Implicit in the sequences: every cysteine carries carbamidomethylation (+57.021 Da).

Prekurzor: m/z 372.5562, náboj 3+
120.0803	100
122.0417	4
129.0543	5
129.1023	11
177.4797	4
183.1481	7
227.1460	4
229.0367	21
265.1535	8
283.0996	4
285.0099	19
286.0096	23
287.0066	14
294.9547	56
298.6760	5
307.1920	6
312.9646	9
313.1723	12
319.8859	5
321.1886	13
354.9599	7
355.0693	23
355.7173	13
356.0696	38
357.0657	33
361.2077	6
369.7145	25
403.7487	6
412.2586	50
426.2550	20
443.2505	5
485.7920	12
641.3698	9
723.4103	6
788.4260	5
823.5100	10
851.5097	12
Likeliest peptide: KENRLPLFV
Reliability: 90%
Chemical formula: C52H86N14O13; Matched intensity: 32%; Bond coverage: 3 of 8; Stretches of unproven order: K1-L5, F8-V9
Ion assignments: y2 = 265.1535; b5 = 641.3698; b5(2+) = 321.1886; b6(2+) = 369.7145; b7 = 851.5097; b7(2+) = 426.2550; a7 = 823.5100; immonium F = 120.0803

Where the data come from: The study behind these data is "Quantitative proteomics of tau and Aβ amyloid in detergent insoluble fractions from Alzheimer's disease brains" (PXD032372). The sample is from Homo sapiens. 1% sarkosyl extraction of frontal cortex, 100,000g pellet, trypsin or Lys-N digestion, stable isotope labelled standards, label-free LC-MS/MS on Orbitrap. Experimental condition: material: frontal cortex; clinical group: Alzheimer's disease. Enzyme used for proteolysis: Lys-N. Mass spectrometer Orbitrap Eclipse, fragmentation HCD.